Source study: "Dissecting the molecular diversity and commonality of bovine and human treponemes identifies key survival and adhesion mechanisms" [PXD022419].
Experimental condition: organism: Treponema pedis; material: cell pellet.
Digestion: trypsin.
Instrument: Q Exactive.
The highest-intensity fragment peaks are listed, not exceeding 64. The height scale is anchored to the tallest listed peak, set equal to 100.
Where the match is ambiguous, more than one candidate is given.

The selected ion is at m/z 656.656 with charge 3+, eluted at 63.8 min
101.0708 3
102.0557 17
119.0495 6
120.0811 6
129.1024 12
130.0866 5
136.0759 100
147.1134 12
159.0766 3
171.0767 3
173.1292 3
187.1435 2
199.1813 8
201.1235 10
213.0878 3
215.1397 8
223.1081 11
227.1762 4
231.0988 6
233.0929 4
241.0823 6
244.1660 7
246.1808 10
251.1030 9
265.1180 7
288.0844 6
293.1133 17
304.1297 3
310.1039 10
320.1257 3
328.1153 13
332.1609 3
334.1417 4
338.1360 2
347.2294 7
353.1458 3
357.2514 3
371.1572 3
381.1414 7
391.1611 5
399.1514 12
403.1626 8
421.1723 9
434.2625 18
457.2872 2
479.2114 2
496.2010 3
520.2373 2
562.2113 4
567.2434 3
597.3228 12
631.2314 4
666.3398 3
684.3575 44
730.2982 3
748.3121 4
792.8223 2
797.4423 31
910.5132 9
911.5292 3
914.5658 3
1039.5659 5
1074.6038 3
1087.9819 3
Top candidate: EESAYSVYEIISYSTVK [99%]
Mods: none
Formula: C89H134N18O32
Theoretical neutral mass: 1966.9412 Da
Intensity explained: 75%
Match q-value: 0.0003
Observed mass: 1966.946 Da
Fragment ions: 136.08 = Imm-Y, 684.36 = y6, 797.44 = y7, 434.26 = y4, 293.11 = int YE, 102.06 = a1, 328.12 = b3-H2O, 129.10 = y1-H2O, 597.32 = y5, 147.11 = y1, 399.15 = b4-H2O, 223.11 = int YS-CO, 201.12 = int IS, 246.18 = y2, 251.10 = int YS, 910.51 = y8, 199.18 = int II-CO, 347.23 = y3, 265.12 = int YE-CO, 241.08 = b2-H2O, 231.10 = a2, 130.09 = y1-NH3, 1039.57 = y9, 562.21 = b5-H2O, 748.31 = b7-H2O, 227.18 = int II, 233.09 = int YS-H2O, 159.08 = int SA, 173.13 = int IS-CO, 666.34 = y6-H2O, 320.13 = int SYS-H2O, 338.14 = int SYS, 479.21 = int SVYE